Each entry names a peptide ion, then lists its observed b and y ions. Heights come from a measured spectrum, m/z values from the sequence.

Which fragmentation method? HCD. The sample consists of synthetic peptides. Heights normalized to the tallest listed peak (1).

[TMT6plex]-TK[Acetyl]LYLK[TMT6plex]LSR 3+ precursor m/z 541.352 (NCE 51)
175.1190: 0.68 "y1" | 251.1653: 0.06 "b2^2" | 262.1510: 0.16 "y2" | 331.2179: 0.30 "b1" | 375.2350: 0.14 "y3" | 501.3234: 1.00 "b2" |
561.3658: 0.04 "y7^2" | 614.4075: 0.62 "b3" | 624.4100: 0.05 "b6^2" | 732.4929: 0.06 "y4" | 777.4708: 0.32 "b4" | 845.5770: 0.06 "y5" |
890.5549: 0.11 "b5" | 1008.6403: 0.08 "y6" | 1121.7244: 0.05 "y7"

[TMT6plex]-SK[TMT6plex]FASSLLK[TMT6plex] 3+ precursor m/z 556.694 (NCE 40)
317.2022: 0.20 "b1" | 337.7337: 0.29 "b2^2" | 376.2757: 1.00 "y1" | 411.2679: 0.43 "b3^2" | 446.7865: 0.42 "b4^2" | 489.3598: 0.64 "y2" |
490.3025: 0.41 "b5^2" | 533.8185: 0.93 "b6^2" | 590.3605: 0.49 "b7^2" | 602.4438: 0.23 "y3" | 646.9026: 0.18 "b8^2" | 674.4601: 0.06 "b2" |
676.4393: 0.09 "y8^2" | 689.4759: 0.27 "y4" | 776.5079: 0.33 "y5" | 821.5286: 0.06 "b3" | 847.5450: 0.21 "y6" | 892.5657: 0.07 "b4" |
979.5977: 0.08 "b5" | 994.6135: 0.18 "y7" | 1066.6298: 0.14 "b6" | 1179.7137: 0.10 "b7" | 1292.7979: 0.05 "b8"

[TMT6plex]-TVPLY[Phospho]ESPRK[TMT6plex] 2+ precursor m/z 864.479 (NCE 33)
331.2179: 0.44 "b1" | 376.2757: 0.17 "y1" | 430.2863: 1.00 "b2" | 629.4296: 0.13 "y3" | 640.4232: 0.03 "b4" | 649.8390: 0.21 "y8^2" |
676.8443: 0.08 "b9^2" | 699.3732: 0.09 "y9^2" | 716.4617: 0.12 "y4" | 845.5042: 0.03 "y5" | 883.4528: 0.02 "b5" | 1012.4954: 0.06 "b6" |
1088.5339: 0.02 "y6" | 1099.5275: 0.03 "b7" | 1298.6708: 0.56 "y8" | 1352.6813: 0.03 "b9" | 1397.7391: 0.10 "y9"

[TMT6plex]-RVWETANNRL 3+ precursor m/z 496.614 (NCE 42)
132.1019: 0.13 "y1" | 193.6393: 1.00 "b1^2" | 243.1735: 0.14 "b2^2" | 288.2030: 0.14 "y2" | 336.2132: 0.18 "b3^2" | 344.6905: 0.02 "y6^2" |
386.2713: 0.21 "b1" | 400.7345: 0.74 "b4^2" | 402.2459: 0.23 "y3" | 451.2583: 0.79 "b5^2" | 485.3397: 0.13 "b2" | 486.7769: 0.61 "b6^2" |
516.2889: 0.56 "y4" | 543.7983: 0.99 "b7^2" | 587.3260: 0.81 "y5" | 600.8198: 0.57 "b8^2" | 688.3737: 0.74 "y6" | 817.4163: 0.26 "y7" |
901.5093: 0.06 "b5" | 972.5464: 0.05 "b6" | 1003.4955: 0.11 "y8" | 1086.5894: 0.06 "b7" | 1102.5640: 0.06 "y9"